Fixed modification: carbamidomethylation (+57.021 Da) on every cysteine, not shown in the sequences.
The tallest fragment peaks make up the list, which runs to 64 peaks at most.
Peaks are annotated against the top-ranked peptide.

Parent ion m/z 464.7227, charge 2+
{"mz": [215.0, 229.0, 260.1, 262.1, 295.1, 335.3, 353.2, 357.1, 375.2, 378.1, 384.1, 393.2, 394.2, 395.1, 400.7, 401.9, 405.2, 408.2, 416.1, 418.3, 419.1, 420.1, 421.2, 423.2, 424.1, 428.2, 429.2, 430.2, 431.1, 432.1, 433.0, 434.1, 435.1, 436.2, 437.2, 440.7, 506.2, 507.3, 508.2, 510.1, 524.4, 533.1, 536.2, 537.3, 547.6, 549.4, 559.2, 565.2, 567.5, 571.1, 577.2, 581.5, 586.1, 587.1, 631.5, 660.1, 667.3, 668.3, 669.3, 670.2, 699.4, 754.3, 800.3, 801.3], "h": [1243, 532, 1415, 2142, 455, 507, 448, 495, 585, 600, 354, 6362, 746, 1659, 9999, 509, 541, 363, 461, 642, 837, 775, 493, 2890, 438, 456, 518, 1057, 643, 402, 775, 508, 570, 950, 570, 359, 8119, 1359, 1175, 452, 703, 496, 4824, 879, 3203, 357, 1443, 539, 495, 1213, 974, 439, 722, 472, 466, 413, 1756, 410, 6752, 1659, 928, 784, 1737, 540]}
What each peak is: b3 260.1 | y2 262.1 | y3-H2O 375.2 | y3 393.2 | y3 13C 394.2 | a4 395.1 | y6^2+ 400.7 | b4-H2O 405.2 | b4 423.2 | b4 13C 424.1 | y7^2+ 436.2 | y4 506.2 | y4 13C 507.3 | b5 536.2 | b5 13C 537.3 | b6 667.3 | b6 13C 668.3 | y5 669.3 | y5 13C 670.2 | b7 754.3 | y6 800.3 | y6 13C 801.3
Best hit: GAMYLMSR 99%
Modifications: none
Calculated mass: 927.4306 Da
Share of listed intensity explained: 66%
Bond coverage: 7 of 7
Order taken from the database: none

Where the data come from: The sample comes from Trypanosoma cruzi Dm28c. Sample conditions: strain: Dm28c; treatment: pull-down bait TcSub2. enzyme=trypsin. The spectra were recorded on LTQ Orbitrap XL ETD. Fragments were measured at unit resolution, so match them within 0.5 m/z.